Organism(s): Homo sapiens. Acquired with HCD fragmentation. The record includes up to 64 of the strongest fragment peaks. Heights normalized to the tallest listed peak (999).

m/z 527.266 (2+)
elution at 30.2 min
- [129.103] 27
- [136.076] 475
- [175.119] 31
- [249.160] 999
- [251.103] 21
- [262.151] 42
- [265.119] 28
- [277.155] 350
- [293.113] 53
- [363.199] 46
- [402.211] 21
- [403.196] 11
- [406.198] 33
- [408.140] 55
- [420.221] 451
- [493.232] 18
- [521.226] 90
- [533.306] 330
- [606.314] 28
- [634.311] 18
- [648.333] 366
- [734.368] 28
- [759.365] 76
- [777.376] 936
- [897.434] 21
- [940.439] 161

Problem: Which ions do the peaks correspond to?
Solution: 249.160 a2; 777.376 y7; 136.076 immonium Y; 420.221 y4; 648.333 y6; 277.155 b2; 533.306 y5; 940.439 y8; 521.226 b4; 759.365 y7-H2O; 408.140 int(YED); 293.113 int(YE); 363.199 y3; 262.151 y2; 406.198 b3; 175.119 y1; 265.119 int(YE-CO); 606.314 a5; 402.211 y4-H2O; 634.311 b5; 493.232 a4; 403.196 y4-NH3

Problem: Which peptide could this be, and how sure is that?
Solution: LYEDIGTSR [near certain, 99%]

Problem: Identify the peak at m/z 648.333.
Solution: The annotation at m/z 648.333 is y6, which stands for the last 6 residues (DIGTSR), charge 1+.

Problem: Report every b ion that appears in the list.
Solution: b2, b3, b4 and b5.

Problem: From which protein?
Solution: Transmembrane protein adipocyte-associated 1 (TPRA1, Q86W33), residues 34 to 42.

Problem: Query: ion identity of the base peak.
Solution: At m/z 249.160 the ion is a2, which denotes the first 2 residues (LY), charge 1+, minus CO.